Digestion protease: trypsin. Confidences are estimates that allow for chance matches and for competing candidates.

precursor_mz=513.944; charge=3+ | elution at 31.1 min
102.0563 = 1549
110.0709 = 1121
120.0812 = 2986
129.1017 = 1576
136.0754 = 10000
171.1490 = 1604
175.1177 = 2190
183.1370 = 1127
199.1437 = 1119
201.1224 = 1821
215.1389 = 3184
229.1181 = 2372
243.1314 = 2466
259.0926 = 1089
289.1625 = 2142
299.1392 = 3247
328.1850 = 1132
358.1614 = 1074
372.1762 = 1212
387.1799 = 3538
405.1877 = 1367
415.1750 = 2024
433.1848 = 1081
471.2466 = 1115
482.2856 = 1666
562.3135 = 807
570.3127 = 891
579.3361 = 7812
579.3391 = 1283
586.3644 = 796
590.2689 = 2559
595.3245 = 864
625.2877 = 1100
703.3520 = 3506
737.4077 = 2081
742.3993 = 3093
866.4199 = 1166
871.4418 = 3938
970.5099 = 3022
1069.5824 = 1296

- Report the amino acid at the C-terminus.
  Arginine [R].

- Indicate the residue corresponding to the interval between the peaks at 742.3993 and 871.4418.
  A difference of 129.0425 is observed; it matches glutamate (E), residue mass 129.0426.

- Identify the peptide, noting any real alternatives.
  LEEVVVEYPIGHR
Confidence: almost certain

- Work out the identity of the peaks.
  {"136.0754": "Imm-Y", "579.3361": "y(5)", "871.4418": "y(7)", "215.1389": "a(2)", "742.3993": "y(6)", "970.5099": "y(8)", "243.1314": "b(2)", "229.1181": "int(EV)", "175.1177": "y(1)", "201.1224": "int(EV-CO)", "482.2856": "y(4)", "171.1490": "int(VV-CO)", "102.0563": "Imm-E", "1069.5824": "y(9)", "372.1762": "b(3)", "328.1850": "int(EVV)", "110.0709": "Imm-H", "199.1437": "int(VV)", "471.2466": "b(4)", "259.0926": "int(EE)", "358.1614": "int(EEV)", "570.3127": "b(5)", "562.3135": "y(5)-NH3"}

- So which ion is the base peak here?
  The peak at m/z 136.0754 belongs to Imm-Y, i.e. the immonium ion of tyrosine.

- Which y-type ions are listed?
  y1, y4, y5, y6, y7, y8 and y9.

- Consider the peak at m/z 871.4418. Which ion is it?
  m/z 871.4418, ion y(7), the last 7 residues (EYPIGHR), charge 1+.